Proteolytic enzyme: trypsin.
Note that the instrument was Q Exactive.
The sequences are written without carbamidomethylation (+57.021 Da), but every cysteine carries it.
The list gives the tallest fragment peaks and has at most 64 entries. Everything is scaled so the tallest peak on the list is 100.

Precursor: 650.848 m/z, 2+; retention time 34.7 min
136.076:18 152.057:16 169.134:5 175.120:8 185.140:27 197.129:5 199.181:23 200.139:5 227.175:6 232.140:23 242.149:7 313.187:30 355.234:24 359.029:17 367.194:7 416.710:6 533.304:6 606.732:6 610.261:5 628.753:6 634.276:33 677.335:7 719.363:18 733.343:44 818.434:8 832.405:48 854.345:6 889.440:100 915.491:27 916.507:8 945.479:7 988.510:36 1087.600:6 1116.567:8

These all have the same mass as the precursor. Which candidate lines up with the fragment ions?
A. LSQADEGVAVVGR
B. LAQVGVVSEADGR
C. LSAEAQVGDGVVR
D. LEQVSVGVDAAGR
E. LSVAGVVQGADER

B. The number of matched b and y ions is 2 for A, 10 for B, 1 for C, 2 for D and 1 for E.

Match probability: 99%
Fragment ions: 175.120 (y1) | 232.140 (y2) | 313.187 (b3) | 355.234 (int VGVV) | 416.710 (y8^2) | 634.276 (y6) | 733.343 (y7) | 832.405 (y8) | 889.440 (y9) | 988.510 (y10) | 1116.567 (y11)
Probably co-isolated: M(+15.99)PHSASTGSYPVADSLSAR, charge 3, m/z 650.64; its peaks: 533.304 (y5) | 719.363 (y7) | 818.434 (y8) | 915.491 (y9)